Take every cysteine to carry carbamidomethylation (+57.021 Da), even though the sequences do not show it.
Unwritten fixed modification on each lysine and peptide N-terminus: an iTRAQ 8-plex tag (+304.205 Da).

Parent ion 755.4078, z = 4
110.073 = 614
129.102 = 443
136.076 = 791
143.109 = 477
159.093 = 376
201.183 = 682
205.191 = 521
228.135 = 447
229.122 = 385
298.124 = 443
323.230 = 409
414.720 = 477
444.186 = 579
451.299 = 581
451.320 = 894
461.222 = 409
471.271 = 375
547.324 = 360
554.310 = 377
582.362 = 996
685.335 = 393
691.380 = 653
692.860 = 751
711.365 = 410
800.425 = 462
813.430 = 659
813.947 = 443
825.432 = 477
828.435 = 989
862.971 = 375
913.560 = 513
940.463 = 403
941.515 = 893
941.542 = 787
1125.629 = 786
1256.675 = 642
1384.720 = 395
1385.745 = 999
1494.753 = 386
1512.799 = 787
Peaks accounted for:
imm(H)	110.073
internal VQ	228.135
y1+	451.320
b6++	471.271
b8-H2O++	554.310
y2+	582.362
internal PSMQQL	685.335
b4+	691.380
b10++	692.860
b12++	813.430
y4+	825.432
b5+	828.435
b13++	862.971
y5+	940.463
b6+	941.542
b8+	1125.629
b9+	1256.675
b10+	1384.720
b11-H2O+	1494.753
b11+	1512.799
What it could be: {"LESGHLPSMQQLVQILDNEMK": 0.99}
PTMs: only the fixed ones
Formula: C117[13C]14H220N34[15N]2O40S2
Theoretical neutral mass: 3017.6139 Da
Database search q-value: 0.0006
Taxon: Felis catus

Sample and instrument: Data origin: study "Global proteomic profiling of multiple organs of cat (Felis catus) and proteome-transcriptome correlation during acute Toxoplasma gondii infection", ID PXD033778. Derived from Felis catus. Recorded for this sample: time: 7 days post-infection. The enzyme used for digestion was trypsin. Analysis was carried out on TripleTOF 5600.